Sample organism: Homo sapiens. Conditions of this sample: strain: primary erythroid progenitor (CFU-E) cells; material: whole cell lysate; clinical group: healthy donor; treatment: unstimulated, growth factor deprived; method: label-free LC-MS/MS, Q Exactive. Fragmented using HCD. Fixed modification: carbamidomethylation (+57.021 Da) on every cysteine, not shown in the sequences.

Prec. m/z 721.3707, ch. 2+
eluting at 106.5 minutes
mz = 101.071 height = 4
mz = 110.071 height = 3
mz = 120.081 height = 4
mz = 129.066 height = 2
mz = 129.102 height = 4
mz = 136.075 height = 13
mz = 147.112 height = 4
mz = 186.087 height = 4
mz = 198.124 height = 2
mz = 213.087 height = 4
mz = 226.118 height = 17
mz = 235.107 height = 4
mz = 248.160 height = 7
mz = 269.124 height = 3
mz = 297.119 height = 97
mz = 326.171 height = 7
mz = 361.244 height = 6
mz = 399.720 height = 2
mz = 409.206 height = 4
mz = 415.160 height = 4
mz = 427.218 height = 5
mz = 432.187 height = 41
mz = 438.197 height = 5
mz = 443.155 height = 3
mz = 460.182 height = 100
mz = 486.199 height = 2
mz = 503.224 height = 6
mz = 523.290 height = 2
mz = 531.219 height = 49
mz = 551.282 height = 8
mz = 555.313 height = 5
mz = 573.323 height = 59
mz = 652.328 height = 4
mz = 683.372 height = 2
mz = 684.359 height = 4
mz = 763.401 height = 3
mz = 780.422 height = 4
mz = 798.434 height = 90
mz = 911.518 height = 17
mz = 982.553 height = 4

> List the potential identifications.
[-17.0265]-QGQYAIPQPDLTK - 0.99

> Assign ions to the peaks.
147.112 (y1), 248.160 (y2), 361.244 (y3), 573.323 (y5), 798.434 (y7), 399.720 (y7^2+), 911.518 (y8), 982.553 (y9), 297.119 (b3), 460.182 (b4), 531.219 (b5), 129.102 (y1-H2O), 555.313 (y5-H2O), 683.372 (y6-H2O), 684.359 (y6-NH3), 780.422 (y7-H2O), 443.155 (b4-NH3), 269.124 (a3), 432.187 (a4), 503.224 (a5), 186.087 (internal-GQ), 198.124 (internal-PQ-CO), 213.087 (internal-PD), 226.118 (internal-PQ), 235.107 (internal-YA), 326.171 (internal-PDL), 427.218 (internal-PDLT), 438.197 (internal-PQPD), 551.282 (internal-PQPDL), 652.328 (internal-PQPDLT), 101.071 (imm(Q)), 136.075 (imm(Y))

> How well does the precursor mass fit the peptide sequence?
m/z (calc) = 721.3697; error = +1.4 ppm.

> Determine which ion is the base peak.
m/z 460.182 = b4; the first 4 residues (QGQY), charge 1+.

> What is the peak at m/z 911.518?
That's y8 at m/z 911.518, in other words the last 8 residues (IPQPDLTK), charge 1+.